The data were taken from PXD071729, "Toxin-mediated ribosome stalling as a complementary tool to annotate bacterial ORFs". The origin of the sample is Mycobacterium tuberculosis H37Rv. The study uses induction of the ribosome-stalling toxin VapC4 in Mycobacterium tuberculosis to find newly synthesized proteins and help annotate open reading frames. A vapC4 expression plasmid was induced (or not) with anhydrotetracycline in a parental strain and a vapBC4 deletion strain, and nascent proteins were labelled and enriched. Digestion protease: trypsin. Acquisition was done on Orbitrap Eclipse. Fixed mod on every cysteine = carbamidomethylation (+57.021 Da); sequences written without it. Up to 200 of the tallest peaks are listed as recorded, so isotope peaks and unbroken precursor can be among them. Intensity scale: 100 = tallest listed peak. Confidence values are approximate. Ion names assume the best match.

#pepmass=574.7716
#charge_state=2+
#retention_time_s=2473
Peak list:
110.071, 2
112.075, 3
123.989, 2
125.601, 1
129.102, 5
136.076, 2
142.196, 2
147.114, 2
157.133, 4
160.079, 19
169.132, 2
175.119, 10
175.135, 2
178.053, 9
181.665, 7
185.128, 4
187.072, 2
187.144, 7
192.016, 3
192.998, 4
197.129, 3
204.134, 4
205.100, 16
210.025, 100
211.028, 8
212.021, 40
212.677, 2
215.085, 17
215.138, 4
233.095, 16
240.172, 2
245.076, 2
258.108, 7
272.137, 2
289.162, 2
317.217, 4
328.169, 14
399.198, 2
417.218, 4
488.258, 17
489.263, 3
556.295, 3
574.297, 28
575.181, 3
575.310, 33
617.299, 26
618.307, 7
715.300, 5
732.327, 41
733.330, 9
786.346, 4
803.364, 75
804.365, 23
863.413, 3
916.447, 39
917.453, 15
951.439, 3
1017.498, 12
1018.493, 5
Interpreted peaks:
175.119 → y1 +R
289.162 → y2 +N
488.258 → y4 +AQ
617.299 → y5 +E
803.364 → y7 +AD
916.447 → y8 +I
1017.498 → y9 +T
233.095 → b2 +MT
417.218 → b4 +IA
732.327 → b7 +DEA
272.137 → y2-NH3
715.300 → y6-NH3
786.346 → y7-NH3
215.085 → b2-H2O
328.169 → b3-H2O
205.100 → a2
157.133 → int(IA-CO)
185.128 → int(IA)
187.072 → int(AD)
187.144 → int(TI-CO)
197.129 → int(TI-H2O)
215.138 → int(TI)
245.076 → int(DE)
489.263 → y4 13C
618.307 → y5 13C
733.330 → b7 13C
804.365 → y7 13C
917.453 → y8 13C
1018.493 → y9 13C
Candidate peptides:
* MTIADEAQNR - secure
Elemental formula: C45H77N15O18S | Mass error: -0.5 ppm | Bonds covered: 9 of 9 | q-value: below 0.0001 | From protein: Uncharacterized protein Rv1265 (Rv1265, P9WM49) | Protein positions: 127-136 | Species: Mycobacterium tuberculosis | Residues the ladder does not order: none